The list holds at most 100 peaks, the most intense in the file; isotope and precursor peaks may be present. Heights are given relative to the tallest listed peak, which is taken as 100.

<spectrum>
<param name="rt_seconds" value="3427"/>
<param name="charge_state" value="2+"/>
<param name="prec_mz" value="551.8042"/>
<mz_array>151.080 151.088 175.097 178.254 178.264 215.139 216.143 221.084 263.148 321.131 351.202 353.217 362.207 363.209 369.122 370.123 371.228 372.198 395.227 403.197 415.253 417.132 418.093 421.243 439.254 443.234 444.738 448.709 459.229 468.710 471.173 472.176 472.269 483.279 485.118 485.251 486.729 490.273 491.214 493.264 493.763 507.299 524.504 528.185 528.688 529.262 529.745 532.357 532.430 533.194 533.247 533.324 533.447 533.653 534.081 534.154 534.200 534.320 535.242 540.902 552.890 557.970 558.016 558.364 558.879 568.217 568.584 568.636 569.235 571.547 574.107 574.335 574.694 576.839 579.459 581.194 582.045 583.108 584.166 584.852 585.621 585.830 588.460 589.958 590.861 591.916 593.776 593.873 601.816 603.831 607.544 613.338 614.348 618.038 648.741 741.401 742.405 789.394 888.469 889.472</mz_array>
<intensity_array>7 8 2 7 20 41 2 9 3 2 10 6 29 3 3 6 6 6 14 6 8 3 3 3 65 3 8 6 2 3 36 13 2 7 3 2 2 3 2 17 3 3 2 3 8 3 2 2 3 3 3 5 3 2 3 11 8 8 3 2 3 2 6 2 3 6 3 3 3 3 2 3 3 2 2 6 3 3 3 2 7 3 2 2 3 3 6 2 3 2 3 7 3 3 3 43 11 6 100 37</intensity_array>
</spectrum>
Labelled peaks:
ion	m/z
y2	215.139
y3	362.207
b3	372.198
b4	443.234
b6	613.338
b7	741.401
b8	888.469
b8²⁺	444.738
b9²⁺	493.264
y2 iso1	216.143
y3 iso1	363.209
b9²⁺ iso1	493.763
b7 iso1	742.405
b8 iso1	889.472
Putative peptide: SQRAGLQFPV
Estimated confidence: 99%
Runners-up: none found
Theoretical neutral mass: 1101.5931 Da | Precursor mass error: +0.7 ppm | Share of listed intensity explained: 40% | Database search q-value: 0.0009

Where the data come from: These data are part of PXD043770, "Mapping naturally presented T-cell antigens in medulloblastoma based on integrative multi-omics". This one is from Homo sapiens. Enzyme: none (no digestion step). Spectra from Orbitrap Fusion Lumos, fragmentation method CID.